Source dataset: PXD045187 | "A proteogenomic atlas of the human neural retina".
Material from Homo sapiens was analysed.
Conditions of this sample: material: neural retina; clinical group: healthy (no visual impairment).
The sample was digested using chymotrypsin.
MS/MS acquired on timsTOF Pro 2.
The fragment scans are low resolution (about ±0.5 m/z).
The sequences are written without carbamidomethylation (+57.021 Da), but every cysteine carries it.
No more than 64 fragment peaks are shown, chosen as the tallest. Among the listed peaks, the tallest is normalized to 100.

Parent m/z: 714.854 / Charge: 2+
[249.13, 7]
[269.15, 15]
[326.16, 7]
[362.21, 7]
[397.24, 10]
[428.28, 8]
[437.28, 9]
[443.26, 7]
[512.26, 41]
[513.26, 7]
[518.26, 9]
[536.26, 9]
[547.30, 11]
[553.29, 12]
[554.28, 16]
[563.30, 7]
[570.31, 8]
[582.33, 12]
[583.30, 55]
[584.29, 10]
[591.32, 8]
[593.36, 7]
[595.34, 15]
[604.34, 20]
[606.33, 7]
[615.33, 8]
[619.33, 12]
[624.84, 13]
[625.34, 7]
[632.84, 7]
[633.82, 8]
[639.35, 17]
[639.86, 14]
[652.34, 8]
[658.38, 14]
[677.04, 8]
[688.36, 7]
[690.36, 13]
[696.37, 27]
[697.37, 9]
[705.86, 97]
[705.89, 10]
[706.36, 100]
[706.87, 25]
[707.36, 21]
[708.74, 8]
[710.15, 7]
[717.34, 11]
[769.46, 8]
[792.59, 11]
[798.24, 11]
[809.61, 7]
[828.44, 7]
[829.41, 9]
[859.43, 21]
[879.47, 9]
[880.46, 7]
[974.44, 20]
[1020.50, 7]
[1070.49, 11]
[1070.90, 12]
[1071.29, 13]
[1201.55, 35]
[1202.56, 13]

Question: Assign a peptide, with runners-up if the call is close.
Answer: QVLNDYLADKSY [0.99]

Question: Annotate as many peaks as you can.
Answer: y2+ (269.15), y3+ (397.24), b4-H2O+ (437.28), y4+ (512.26), y4+ isotope (513.26), b5-NH3+ (553.29), b5+ (570.31), y5+ (583.30), y5+ isotope (584.29), y6+ (696.37), y6+ isotope (697.37), p-H2O++ (705.86), b7-H2O+ (828.44), b7-NH3+ (829.41), y7+ (859.43), y8+ (974.44), y9-H2O+ (1070.49), y10+ (1201.55), y10+ isotope (1202.56)

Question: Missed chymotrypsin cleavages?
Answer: 3 missed: after L3, Y6 and L7.

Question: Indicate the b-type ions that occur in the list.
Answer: b5.